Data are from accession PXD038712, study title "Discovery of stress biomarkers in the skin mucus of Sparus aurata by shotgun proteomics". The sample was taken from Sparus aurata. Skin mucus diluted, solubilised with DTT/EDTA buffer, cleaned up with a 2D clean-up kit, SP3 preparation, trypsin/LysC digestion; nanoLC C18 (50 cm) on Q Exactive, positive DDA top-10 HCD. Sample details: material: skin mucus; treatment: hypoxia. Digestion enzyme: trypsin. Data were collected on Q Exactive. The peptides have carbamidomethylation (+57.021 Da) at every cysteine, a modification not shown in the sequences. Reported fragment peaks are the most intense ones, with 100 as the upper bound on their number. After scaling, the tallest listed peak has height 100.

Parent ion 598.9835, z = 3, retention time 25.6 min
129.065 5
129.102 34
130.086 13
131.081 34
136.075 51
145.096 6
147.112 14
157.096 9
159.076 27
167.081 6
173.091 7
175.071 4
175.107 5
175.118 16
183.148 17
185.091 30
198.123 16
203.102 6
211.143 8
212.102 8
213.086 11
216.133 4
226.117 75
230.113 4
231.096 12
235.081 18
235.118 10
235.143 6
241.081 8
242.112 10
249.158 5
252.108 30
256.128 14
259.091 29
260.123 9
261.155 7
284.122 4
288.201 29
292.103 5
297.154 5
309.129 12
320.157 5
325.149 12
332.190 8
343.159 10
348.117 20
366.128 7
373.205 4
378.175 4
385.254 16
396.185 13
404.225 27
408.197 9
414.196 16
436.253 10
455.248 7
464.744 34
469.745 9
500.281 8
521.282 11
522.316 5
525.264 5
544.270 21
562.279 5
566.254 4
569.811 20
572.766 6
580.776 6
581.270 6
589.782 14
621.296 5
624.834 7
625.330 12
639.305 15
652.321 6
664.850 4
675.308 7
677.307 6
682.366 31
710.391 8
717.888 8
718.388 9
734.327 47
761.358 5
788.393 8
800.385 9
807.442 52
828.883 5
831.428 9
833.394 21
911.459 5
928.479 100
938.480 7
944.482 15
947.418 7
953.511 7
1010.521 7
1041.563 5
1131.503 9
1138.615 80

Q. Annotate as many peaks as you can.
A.
- 147.112: y1
- 373.205: y3
- 831.428: y7
- 928.479: y8
- 464.744: y8++
- 1041.563: y9
- 521.282: y9++
- 1138.615: y10
- 569.811: y10++
- 682.366: y12++
- 717.888: y13++
- 159.076: b2
- 260.123: b3
- 129.102: y1-H2O
- 130.086: y1-NH3
- 911.459: y8-NH3
- 624.834: y11-H2O++
- 242.112: b3-H2O
- 343.159: b4-H2O
- 414.196: b5-H2O
- 639.305: b7-H2O
- 131.081: a2
- 297.154: int. APQ
- 436.253: int. PQPL
- 718.388: y13++ iso1

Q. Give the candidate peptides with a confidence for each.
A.
#1 SATTAPQPLPSTNRPEK [99%]